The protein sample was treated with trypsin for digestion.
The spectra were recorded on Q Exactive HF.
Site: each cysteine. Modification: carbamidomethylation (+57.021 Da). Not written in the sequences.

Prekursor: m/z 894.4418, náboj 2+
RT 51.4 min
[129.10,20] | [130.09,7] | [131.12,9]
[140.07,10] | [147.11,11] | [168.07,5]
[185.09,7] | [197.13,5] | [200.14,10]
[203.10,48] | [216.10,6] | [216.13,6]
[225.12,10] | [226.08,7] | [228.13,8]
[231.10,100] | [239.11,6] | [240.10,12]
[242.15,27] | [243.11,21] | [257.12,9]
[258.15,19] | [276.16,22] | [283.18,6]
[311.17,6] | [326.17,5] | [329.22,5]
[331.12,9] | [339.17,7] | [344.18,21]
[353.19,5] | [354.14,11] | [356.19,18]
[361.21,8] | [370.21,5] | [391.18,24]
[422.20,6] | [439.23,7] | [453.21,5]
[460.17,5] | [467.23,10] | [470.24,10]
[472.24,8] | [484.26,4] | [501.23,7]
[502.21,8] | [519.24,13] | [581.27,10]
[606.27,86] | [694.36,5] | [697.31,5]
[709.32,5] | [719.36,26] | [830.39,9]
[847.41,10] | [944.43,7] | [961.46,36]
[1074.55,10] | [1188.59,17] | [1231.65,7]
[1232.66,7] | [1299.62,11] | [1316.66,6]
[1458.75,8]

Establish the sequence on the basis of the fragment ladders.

A precursor at m/z 894.4418 with charge 2+ means a neutral mass of 1786.869 Da.

y series read C-terminus first; origin at water plus a proton (19.018):
y1 147.11: +128.09 = K
y2 276.16: +129.05 = E
y3 391.18: +115.02 = D
y4 519.24: +128.06 = Q
y5 606.27: +87.03 = S
y6 719.36: +113.09 = L/I
y7 847.41: +128.05 = Q
y8 961.46: +114.05 = N
y9 1074.55: +113.09 = L/I
y10 1188.59: +114.04 = N
y11 1316.66: +128.07 = Q
Step from the final y ion to the whole peptide (MH+): 471.22 = a gap, not read here

In the b series, reading runs from the N-terminus and begins at a proton (1.007):
b2 231.10: +230.09 = a gap consistent with E + T, or M + V
b3 344.18: +113.08 = L/I
b4 472.24: +128.06 = Q

These steps get as far as <gap 230.09>LQQNLNQLSQDEK, leaving the gaps open. Leu and Ile weigh the same, so both are written L.

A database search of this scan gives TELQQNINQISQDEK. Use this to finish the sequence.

230.09 = TE (calculated 230.090)
The whole peptide comes to 1786.870 Da, against 1786.869 measured.

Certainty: secure, 99%
Labelled peaks: [(147.11, "y1"), (276.16, "y2"), (391.18, "y3"), (519.24, "y4"), (606.27, "y5"), (719.36, "y6"), (847.41, "y7"), (961.46, "y8"), (1074.55, "y9"), (1188.59, "y10"), (1316.66, "y11"), (231.10, "b2"), (344.18, "b3"), (472.24, "b4"), (129.10, "y1-H2O"), (130.09, "y1-NH3"), (258.15, "y2-H2O"), (501.23, "y4-H2O"), (502.21, "y4-NH3"), (830.39, "y7-NH3"), (944.43, "y8-NH3"), (1299.62, "y11-NH3"), (326.17, "b3-H2O"), (697.31, "b6-NH3"), (203.10, "a2"), (200.14, "int NI-CO"), (216.10, "int SQ"), (228.13, "int NI"), (242.15, "int LQ"), (243.11, "int QN"), (257.12, "int QQ"), (331.12, "int SQD"), (356.19, "int QNI"), (370.21, "int LQQ"), (460.17, "int SQDE"), (470.24, "int QNIN")]